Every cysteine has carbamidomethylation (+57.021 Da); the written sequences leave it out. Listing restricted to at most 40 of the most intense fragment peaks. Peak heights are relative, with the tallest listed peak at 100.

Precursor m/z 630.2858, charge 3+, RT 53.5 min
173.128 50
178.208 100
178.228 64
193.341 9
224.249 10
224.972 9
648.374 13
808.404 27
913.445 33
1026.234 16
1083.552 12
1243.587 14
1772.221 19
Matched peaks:
| m/z | ion |
|---|---|
| 173.128 | a2 |
| 913.445 | y6 |
| 1083.552 | y8 |
| 1243.587 | y9 |
ID: SLDDSQCGITYK[GG]MEK [tentative, 55%] or other [tentative, 45%]
Neutral mass: 1887.836 Da

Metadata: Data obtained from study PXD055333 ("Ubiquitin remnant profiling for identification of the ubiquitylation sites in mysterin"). Sampled organism(s): Homo sapiens. Sample details: strain: HEK293T; material: cells; genotype: mysterin RING finger mutant (H4014N) overexpression; extract: K-ε-GG ubiquitin remnant peptide enrichment. The proteins had been digested by trypsin. Run on Orbitrap Fusion Lumos, fragmented with HCD.